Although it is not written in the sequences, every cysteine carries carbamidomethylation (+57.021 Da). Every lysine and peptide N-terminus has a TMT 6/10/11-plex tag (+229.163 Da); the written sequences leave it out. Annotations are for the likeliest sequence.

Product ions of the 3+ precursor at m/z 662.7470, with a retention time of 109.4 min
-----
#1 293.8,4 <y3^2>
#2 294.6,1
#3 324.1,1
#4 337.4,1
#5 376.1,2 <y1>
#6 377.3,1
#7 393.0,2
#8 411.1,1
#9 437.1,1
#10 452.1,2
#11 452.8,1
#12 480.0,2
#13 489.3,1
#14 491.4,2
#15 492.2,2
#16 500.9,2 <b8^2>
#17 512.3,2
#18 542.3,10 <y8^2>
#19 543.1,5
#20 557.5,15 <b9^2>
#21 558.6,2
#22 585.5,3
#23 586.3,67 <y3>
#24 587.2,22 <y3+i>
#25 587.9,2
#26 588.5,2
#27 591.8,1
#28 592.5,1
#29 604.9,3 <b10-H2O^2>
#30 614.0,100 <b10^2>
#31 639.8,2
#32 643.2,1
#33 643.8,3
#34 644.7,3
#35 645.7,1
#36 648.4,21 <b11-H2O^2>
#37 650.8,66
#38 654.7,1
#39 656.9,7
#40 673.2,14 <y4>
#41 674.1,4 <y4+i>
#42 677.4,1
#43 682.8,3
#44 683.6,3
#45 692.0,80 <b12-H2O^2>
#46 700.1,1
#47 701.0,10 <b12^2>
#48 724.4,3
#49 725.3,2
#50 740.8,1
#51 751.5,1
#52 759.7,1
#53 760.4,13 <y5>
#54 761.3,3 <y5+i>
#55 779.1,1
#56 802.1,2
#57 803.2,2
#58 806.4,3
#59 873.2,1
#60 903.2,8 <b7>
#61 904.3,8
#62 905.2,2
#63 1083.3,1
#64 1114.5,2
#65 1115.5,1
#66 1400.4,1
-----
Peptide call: SIITSATPLISSPLK [0.99]
PTMs: only the fixed ones
Elemental formula: C85[13C]8H162N18[15N]2O26
Calculated mass: 1985.2178 Da
Matched intensity: 70%
Backbone bonds with an ion: 7 of 14
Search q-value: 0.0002

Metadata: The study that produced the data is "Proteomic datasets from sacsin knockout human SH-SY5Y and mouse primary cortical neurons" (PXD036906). Sample organism: Mus musculus. The digestion used trypsin. Fragmented using CID. Low-resolution MS/MS; allow 0.5 m/z on fragment masses.